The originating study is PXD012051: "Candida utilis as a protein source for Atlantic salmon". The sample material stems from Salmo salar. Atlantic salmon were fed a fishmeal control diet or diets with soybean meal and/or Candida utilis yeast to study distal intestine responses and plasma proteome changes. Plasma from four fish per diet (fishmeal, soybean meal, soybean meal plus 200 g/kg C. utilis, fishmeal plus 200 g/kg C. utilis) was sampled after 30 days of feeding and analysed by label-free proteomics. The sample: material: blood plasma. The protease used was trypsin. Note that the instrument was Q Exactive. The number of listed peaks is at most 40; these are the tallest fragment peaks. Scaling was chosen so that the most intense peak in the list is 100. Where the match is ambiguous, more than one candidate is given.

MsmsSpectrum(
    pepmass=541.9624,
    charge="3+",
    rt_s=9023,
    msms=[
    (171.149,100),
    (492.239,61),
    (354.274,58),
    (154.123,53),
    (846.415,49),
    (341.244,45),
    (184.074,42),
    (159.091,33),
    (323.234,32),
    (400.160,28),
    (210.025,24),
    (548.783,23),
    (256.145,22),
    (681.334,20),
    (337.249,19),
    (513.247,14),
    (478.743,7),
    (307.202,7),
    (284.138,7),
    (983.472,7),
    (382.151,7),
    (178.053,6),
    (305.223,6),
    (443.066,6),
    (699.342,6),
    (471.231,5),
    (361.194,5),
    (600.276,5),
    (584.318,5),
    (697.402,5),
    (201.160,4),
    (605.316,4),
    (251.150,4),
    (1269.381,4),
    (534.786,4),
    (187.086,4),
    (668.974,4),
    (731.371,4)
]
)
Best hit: DFHISVFHLLPWL, 99%
PTMs: none | Elemental formula: C82H114N18O17 | Monoisotopic mass: 1622.8609 Da | Share of listed intensity explained: 35% | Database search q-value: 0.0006 | Taxon: Salmo salar | Observed mass: 1622.865 Da | Residues the ladder does not order: D1-H3, P11-L13
Peak assignments: b3 = 400.160, b4 = 513.247, b5 = 600.276, b6 = 699.342, b7 = 846.415, b8 = 983.472, b8++ = 492.239, b9++ = 548.783, b10++ = 605.316, b3-H2O = 382.151, b6-H2O = 681.334, internal-SVFH = 471.231, immonium W = 159.091